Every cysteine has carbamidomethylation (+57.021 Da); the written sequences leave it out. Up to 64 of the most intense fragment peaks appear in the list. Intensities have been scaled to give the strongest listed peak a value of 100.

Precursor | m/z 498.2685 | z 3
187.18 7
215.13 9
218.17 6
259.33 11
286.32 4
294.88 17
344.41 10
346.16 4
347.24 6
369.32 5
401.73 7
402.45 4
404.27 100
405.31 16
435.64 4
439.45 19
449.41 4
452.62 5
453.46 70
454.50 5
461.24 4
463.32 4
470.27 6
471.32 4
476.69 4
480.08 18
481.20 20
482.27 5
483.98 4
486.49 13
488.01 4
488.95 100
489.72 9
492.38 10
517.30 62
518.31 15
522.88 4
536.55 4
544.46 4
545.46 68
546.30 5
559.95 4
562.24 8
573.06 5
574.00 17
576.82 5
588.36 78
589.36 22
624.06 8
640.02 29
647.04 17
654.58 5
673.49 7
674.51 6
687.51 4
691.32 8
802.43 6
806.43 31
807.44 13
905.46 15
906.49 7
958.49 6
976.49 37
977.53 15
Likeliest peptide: TLAYLEDVAIGEAK - 0.99
Modifications: none | Formula: C67H109N15O23 | Calculated mass: 1491.7821 Da | Explained intensity: 79% | Backbone bonds with an ion: 11 of 13
Annotated peaks:
187.18	a2
215.13	b2
218.17	y2
259.33	y5++
286.32	b3
294.88	y6++
344.41	y7++
347.24	y3
401.73	y8++
404.27	y4
405.31	y4 M+1
453.46	b8++
488.95	b9++
492.38	parent-H2O+++
517.30	y5
518.31	y5 M+1
522.88	y10++
545.46	b10++
562.24	b5
574.00	b11++
588.36	y6
589.36	y6 M+1
640.02	y12++
691.32	b6
802.43	y8
806.43	b7
807.44	b7 M+1
905.46	b8
906.49	b8 M+1
958.49	b9-H2O
976.49	b9
977.53	b9 M+1

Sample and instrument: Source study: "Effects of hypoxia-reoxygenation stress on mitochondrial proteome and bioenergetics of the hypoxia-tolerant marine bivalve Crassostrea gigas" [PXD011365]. Origin (species): Magallana gigas. Recorded for this sample: material: gill mitochondria; extract: phosphoprotein-enriched mitochondrial proteins. The proteins were cleaved with trypsin. MS2 resolution: low (0.5 m/z tolerance).